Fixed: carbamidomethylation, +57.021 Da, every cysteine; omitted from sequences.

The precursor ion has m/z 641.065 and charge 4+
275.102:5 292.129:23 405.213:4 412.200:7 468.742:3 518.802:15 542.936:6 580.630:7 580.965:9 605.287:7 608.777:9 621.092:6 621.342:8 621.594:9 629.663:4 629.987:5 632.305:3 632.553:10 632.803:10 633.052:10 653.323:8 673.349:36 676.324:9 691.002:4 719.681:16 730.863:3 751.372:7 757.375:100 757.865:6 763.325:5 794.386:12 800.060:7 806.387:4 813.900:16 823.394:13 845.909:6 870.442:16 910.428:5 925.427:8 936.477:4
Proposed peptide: YQLSIHETEDPN(-nh3)DNRYLLVMK - speculative, 35%
Observed mass: 2560.231 Da
Fragment annotation: 518.802 is y8 2+; 673.349 is y11 2+; 730.863 is y12 2+; 845.909 is y14 2+; 910.428 is y15 2+; 719.681 is y18 3+; 757.375 is y19 3+; 800.060 is y20 3+; 292.129 is b2; 405.213 is b3; 608.777 is b10 2+; 763.325 is b13 2+; 275.102 is b2-NH3

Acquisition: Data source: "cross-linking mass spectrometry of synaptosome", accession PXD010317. The sample analysed here came from Mus musculus. Peptides were generated by digestion with trypsin. These are CID spectra acquired on LTQ Orbitrap Elite.